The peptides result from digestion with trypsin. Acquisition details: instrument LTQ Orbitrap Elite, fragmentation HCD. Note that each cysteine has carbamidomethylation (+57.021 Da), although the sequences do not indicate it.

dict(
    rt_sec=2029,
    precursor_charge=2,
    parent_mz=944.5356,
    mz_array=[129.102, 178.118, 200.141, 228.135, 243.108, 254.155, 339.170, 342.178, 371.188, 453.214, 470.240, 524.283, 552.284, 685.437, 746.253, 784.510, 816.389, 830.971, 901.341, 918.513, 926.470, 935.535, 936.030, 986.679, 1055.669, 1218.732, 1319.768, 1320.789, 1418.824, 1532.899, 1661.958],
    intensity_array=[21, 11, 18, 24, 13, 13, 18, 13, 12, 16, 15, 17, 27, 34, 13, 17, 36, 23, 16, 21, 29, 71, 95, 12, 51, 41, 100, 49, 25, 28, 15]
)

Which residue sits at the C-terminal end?
Residue: lysine (K).

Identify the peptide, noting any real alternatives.
QVQNVTYGTLVSVRPVK, 99%

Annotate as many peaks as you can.
y6 (685.437); y7 +V (784.510); y10 +GTL (1055.669); y11 +Y (1218.732); y12 +T (1319.768); y13 +V (1418.824); y14 +N (1532.899); y15²⁺ +Q (830.971); b2 +QV (228.135); b4 +QN (470.240); y1-H2O (129.102); b3-NH3 (339.170); b4-NH3 (453.214); b5-NH3 (552.284); b7-NH3 (816.389); a2 (200.141); parent-H2O²⁺ (935.535); parent-NH3²⁺ (936.030); int(QN) (243.108); int(VQN) (342.178)